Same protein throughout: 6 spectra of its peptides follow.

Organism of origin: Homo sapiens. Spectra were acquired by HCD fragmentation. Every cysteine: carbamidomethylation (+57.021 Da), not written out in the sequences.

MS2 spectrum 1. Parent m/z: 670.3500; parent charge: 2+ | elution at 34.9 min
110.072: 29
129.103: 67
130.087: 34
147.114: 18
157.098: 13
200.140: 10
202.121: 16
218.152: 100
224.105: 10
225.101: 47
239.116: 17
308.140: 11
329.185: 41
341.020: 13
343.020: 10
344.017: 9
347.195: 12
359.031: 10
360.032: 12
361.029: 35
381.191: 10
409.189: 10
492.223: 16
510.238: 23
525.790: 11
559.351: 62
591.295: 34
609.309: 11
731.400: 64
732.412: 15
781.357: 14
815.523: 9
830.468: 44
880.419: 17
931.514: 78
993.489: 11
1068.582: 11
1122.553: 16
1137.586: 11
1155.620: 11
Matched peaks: [(147.11, "y1"), (218.15, "y2"), (347.20, "y3"), (559.35, "y5"), (731.40, "y7"), (830.47, "y8"), (931.51, "y9"), (1068.58, "y10"), (1155.62, "y11"), (409.19, "b4"), (510.24, "b5"), (609.31, "b6"), (781.36, "b8"), (880.42, "b9"), (993.49, "b10"), (1122.55, "b11"), (129.10, "y1-H2O"), (130.09, "y1-NH3"), (200.14, "y2-H2O"), (329.19, "y3-H2O"), (525.79, "y10-H2O²⁺"), (1137.59, "y11-H2O"), (492.22, "b5-H2O"), (591.30, "b6-H2O"), (157.10, "a2"), (381.19, "a4"), (225.10, "int SH"), (239.12, "int HT"), (110.07, "imm(H)")]
Assignment: SPSHTVGDVLEAK
Confidence: very high

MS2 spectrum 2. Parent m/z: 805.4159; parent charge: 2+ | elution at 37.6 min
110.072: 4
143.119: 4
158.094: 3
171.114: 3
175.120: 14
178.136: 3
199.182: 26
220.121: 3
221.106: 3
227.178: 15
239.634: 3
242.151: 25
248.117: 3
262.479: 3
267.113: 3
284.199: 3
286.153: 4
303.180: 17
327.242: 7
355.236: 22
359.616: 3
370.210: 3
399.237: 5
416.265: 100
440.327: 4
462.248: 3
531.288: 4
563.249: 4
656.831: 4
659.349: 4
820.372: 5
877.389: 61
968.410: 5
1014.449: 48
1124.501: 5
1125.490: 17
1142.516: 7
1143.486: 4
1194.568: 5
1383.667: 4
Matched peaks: [(175.12, "y1"), (303.18, "y3"), (416.27, "y4"), (531.29, "y5"), (820.37, "y7"), (877.39, "y8"), (1014.45, "y9"), (1142.52, "y10"), (1383.67, "y13"), (227.18, "b2"), (355.24, "b4"), (1194.57, "b11"), (158.09, "y1-NH3"), (286.15, "y3-NH3"), (399.24, "y4-NH3"), (1124.50, "y10-H2O"), (1125.49, "y10-NH3"), (563.25, "y10-NH3²⁺"), (199.18, "a2"), (327.24, "a4"), (143.12, "int GI-CO"), (171.11, "int GI"), (242.15, "int IQ"), (370.21, "int AGIQ"), (110.07, "imm(H)")]
Assignment: LIAGIQHGCQ[+0.9840]DIGAR
Confidence: very high

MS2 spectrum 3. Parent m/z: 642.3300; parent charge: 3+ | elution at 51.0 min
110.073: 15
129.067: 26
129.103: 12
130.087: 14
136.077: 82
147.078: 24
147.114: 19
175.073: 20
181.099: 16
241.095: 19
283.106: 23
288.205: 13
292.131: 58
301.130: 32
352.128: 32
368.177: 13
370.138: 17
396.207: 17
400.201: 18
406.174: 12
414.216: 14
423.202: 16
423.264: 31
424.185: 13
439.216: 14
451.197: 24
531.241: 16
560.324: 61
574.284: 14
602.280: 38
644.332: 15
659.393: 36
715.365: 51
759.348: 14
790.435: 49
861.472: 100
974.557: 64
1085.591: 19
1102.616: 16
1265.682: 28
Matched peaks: [(147.11, "y1"), (423.26, "y3"), (560.32, "y4"), (659.39, "y5"), (790.44, "y6"), (861.47, "y7"), (974.56, "y8"), (1102.62, "y9"), (1265.68, "y10"), (175.07, "b2"), (129.10, "y1-H2O"), (130.09, "y1-NH3"), (1085.59, "y9-NH3"), (147.08, "a2"), (292.13, "int YQ"), (301.13, "int HY"), (368.18, "int MVH"), (400.20, "int VHY"), (414.22, "int HYI"), (439.22, "int AMVH"), (531.24, "int MVHY"), (110.07, "imm(H)"), (136.08, "imm(Y)")]
Assignment: SSQGNSVYQIAMVHYIK
Confidence: very high

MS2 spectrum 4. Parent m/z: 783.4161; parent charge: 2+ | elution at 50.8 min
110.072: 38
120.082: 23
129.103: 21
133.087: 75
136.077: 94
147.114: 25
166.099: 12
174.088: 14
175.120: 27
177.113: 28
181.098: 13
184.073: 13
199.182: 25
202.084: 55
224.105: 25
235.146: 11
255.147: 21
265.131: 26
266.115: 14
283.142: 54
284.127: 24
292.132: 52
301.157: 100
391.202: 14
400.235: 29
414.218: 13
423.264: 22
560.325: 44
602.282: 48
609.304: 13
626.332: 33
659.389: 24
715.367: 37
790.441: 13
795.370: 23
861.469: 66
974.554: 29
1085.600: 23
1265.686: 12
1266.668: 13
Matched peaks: [(147.11, "y1"), (423.26, "y3"), (560.33, "y4"), (659.39, "y5"), (790.44, "y6"), (861.47, "y7"), (974.55, "y8"), (1265.69, "y10"), (202.08, "b2"), (301.16, "b3"), (129.10, "y1-H2O"), (1085.60, "y9-NH3"), (184.07, "b2-H2O"), (283.14, "b3-H2O"), (284.13, "b3-NH3"), (174.09, "a2"), (292.13, "int YQ"), (391.20, "int VYQ"), (414.22, "int HYI"), (110.07, "imm(H)"), (136.08, "imm(Y)")]
Assignment: NSVYQIAMVHYIK
Confidence: very high

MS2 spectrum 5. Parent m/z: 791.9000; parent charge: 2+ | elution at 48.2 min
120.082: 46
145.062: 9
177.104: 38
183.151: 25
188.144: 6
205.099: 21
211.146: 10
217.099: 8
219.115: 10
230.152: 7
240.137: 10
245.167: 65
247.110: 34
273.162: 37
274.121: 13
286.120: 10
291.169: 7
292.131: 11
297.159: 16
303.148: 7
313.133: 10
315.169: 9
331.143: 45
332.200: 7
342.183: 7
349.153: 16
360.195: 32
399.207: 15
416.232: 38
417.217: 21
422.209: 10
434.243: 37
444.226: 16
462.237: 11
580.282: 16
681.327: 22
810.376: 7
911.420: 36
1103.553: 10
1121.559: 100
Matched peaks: [(291.17, "y3"), (422.21, "y4"), (580.28, "y6"), (681.33, "y7"), (810.38, "y8"), (911.42, "y9"), (1121.56, "y11"), (205.10, "b2"), (292.13, "b3"), (349.15, "b4"), (462.24, "b5"), (273.16, "y3-H2O"), (1103.55, "y11-H2O"), (274.12, "b3-H2O"), (331.14, "b4-H2O"), (444.23, "b5-H2O"), (177.10, "a2"), (434.24, "a5"), (145.06, "int SG"), (183.15, "int IP-CO"), (211.15, "int IP"), (120.08, "imm(F)")]
Assignment: GFSGIPITETGTMGSK
Confidence: very high

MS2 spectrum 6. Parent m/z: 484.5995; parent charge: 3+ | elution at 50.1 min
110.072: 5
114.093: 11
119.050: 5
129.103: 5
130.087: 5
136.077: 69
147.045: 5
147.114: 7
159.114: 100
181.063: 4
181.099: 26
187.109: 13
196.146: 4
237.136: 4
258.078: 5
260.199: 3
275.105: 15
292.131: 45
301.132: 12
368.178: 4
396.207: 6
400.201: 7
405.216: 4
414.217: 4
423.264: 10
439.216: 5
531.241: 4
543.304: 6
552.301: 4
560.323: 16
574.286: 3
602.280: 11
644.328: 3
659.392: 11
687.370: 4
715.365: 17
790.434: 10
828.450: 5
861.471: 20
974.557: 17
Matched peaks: [(147.11, "y1"), (260.20, "y2"), (423.26, "y3"), (560.32, "y4"), (659.39, "y5"), (790.43, "y6"), (861.47, "y7"), (974.56, "y8"), (187.11, "b2"), (129.10, "y1-H2O"), (130.09, "y1-NH3"), (574.29, "b5-NH3"), (159.11, "a2"), (237.14, "int VH"), (292.13, "int YQ"), (301.13, "int HY"), (368.18, "int MVH"), (400.20, "int VHY"), (405.22, "int YQI"), (414.22, "int HYI"), (439.22, "int AMVH"), (531.24, "int MVHY"), (110.07, "imm(H)"), (136.08, "imm(Y)")]
Assignment: SVYQIAMVHYIK
Confidence: very high

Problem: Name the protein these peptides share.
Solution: Inosine-5'-monophosphate dehydrogenase 1 (IMPDH1, P20839).

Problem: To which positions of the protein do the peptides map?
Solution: SPSHTVGDVLEAK (122-134), GFSGIPITETGTMGSK (138-153), SSQGNSVYQIAMVHYIK (275-291), NSVYQIAMVHYIK (279-291), SVYQIAMVHYIK (280-291), LIAGIQHGCQDIGAR (460-474).

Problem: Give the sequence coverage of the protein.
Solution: Residues covered: 61; residues in the protein: 514; coverage: 12%.